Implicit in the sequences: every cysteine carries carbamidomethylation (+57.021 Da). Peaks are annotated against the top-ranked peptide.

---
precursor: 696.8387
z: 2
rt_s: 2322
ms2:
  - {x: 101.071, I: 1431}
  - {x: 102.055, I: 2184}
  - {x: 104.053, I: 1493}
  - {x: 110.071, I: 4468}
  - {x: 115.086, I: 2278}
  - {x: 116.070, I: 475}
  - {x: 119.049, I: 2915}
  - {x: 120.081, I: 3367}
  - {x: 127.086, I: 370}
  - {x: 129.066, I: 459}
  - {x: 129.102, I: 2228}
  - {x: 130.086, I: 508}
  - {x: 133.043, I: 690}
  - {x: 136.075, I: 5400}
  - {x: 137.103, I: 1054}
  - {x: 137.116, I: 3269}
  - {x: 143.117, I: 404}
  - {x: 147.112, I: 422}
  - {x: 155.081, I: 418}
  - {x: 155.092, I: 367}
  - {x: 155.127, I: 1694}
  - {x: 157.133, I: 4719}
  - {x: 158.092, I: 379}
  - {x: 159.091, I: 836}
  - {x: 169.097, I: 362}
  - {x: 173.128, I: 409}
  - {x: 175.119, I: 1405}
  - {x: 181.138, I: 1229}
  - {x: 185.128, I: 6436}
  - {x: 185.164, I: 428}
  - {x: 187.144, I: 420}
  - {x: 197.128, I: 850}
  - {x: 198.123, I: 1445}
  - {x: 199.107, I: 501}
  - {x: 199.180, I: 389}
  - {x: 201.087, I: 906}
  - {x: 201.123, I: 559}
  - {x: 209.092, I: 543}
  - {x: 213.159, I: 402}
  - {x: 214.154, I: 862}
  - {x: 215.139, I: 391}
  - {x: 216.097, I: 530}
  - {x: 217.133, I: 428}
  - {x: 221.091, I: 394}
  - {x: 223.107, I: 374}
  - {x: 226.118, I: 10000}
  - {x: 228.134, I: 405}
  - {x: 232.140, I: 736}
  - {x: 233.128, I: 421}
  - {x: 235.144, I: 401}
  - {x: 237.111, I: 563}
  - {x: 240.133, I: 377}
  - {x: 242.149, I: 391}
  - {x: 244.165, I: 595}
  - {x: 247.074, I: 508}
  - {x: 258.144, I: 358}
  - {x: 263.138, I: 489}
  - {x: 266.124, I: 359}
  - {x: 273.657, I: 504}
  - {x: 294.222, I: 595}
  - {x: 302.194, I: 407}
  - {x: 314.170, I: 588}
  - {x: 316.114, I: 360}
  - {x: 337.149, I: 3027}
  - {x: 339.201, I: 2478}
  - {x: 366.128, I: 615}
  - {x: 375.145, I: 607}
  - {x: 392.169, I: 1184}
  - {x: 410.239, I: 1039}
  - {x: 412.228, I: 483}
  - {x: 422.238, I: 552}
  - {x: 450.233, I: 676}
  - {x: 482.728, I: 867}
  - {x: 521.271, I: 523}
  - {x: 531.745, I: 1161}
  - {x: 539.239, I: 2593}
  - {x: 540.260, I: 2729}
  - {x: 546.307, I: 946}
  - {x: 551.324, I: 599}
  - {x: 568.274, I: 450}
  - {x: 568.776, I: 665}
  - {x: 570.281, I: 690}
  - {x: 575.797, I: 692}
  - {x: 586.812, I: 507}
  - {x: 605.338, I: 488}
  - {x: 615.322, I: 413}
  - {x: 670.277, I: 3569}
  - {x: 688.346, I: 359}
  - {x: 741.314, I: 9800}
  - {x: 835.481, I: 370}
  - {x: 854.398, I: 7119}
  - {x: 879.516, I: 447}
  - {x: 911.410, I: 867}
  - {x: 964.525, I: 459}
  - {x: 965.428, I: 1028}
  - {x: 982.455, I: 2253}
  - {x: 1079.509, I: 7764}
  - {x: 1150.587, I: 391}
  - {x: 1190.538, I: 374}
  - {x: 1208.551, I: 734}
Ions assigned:
- y1 +R, 175.119
- y2 +G, 232.140
- y3 +C, 392.169
- y4 +F, 539.239
- y5 +M, 670.277
- y6 +A, 741.314
- y7 +I, 854.398
- y8 +Q, 982.455
- y9 +P, 1079.509
- y9^2+, 540.260
- y10 +E, 1208.551
- b2 +LA, 185.128
- b3 +E, 314.170
- y1-17, 158.092
- y3-17, 375.145
- y8-17, 965.428
- y9-17^2+, 531.745
- y10-18, 1190.538
- b5-18, 521.271
- a2, 157.133
- internal PQ-28, 198.123
- internal AE, 201.087
- internal QI-28, 214.154
- internal PQ, 226.118
- internal QI, 242.149
- internal PQI, 339.201
- internal PQIA, 410.239
- internal PQIAMF, 688.346
- immonium Q, 101.071
- immonium E, 102.055
- immonium M, 104.053
- immonium F, 120.081
- immonium C(cam), 133.043
Suggested sequence: LAEPQIAMFCGR
Estimated confidence: 99%
Modified residues: only the fixed ones | Intensity explained: 59% | Backbone bonds with an ion: 10 of 11 | From protein: Amyloid-beta precursor protein (APP, P05067) | Position in protein: 29-40 | Organism: Homo sapiens | Order not fixed by the main ion series: L1-A2

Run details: Sample species: Homo sapiens. Experimental condition: strain: MDA-MB-231; material: conditioned medium (secretome); method: SILAC, Q Exactive. Peptide fragmentation: HCD.